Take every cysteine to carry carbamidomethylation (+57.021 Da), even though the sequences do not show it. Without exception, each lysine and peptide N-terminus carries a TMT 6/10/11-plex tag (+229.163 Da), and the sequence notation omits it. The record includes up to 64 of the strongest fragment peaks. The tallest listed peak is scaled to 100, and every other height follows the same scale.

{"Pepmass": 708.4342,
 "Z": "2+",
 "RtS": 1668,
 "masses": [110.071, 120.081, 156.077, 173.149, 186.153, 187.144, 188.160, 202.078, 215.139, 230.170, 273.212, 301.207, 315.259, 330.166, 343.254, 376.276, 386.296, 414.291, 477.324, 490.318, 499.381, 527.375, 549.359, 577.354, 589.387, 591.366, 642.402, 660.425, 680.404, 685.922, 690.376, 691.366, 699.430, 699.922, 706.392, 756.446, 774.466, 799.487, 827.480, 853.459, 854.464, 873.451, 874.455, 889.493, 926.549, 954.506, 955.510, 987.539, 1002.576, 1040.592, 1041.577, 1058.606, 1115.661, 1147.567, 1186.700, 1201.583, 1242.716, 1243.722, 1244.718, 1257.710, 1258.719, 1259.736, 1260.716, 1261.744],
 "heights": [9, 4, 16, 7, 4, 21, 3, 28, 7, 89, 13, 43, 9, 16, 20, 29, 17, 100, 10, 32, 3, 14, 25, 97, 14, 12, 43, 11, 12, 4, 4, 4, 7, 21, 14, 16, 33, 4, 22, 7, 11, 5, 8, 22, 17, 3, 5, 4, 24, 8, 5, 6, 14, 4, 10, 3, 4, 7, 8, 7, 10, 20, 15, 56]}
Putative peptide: AIIDNAVNK (0.99)
Formula: C57[13C]8H112N14[15N]2O18; Explained intensity: 53%; Cleavage: one end was not made by the enzyme; Order not shown by the fragments: none
Fragment matches: 230.170 = cleaved tag | 273.212 = a1 | 301.207 = b1 | 376.276 = y1 | 386.296 = a2 | 414.291 = b2 | 490.318 = y2 | 499.381 = a3 | 527.375 = b3 | 589.387 = y3 | 642.402 = b4 | 660.425 = y4 | 699.430 = precursor-H2O 2+ | 699.922 = precursor-NH3 2+ | 756.446 = b5 | 774.466 = y5 | 799.487 = a6 | 827.480 = b6 | 889.493 = y6 | 926.549 = b7 | 1002.576 = y7 | 1040.592 = b8 | 1115.661 = y8

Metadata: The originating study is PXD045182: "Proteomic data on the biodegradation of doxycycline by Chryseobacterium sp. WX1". The sample originates from Chryseobacterium sp. P567. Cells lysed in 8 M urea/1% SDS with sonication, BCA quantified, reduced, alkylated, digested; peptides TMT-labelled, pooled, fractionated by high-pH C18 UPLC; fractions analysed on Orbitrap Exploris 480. The sample: strain: WX1; material: cells; time: 24 h; medium: doxycycline degradation medium. The enzyme used for digestion was trypsin. The measurements used Orbitrap Exploris 480 as the mass spectrometer and HCD for fragmentation.